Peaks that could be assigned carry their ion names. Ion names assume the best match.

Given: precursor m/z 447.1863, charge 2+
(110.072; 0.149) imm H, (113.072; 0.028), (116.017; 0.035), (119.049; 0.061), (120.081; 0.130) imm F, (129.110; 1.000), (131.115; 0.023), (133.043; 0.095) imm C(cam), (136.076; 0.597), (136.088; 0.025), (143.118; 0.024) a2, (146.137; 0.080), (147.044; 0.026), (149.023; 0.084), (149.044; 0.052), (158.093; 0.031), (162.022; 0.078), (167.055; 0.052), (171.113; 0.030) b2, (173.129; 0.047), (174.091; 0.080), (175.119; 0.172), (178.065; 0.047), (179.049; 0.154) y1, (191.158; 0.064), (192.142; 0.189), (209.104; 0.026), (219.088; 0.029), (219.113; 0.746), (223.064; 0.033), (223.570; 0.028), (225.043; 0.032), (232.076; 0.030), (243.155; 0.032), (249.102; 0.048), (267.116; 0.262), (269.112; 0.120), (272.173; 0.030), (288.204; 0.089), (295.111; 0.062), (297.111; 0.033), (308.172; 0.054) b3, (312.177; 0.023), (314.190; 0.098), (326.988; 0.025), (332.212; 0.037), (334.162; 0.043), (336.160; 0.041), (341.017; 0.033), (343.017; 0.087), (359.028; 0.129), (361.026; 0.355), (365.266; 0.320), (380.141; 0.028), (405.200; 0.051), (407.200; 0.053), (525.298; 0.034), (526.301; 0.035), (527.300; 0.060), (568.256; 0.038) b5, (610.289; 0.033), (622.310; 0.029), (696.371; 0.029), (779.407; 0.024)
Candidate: VAHMEFC(cam), about even, 40%; else none of these, about even, 60%

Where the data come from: The sample derives from Homo sapiens. Recorded for this sample: material: brain tissue, entorhinal cortex; clinical group: Alzheimer's disease (Braak stage III-IV); extract: NAS-d3 chemical acetylation, unenriched peptides (global proteome and acetylome). Protein cleavage by trypsin. Acquisition: HCD on Q Exactive HF.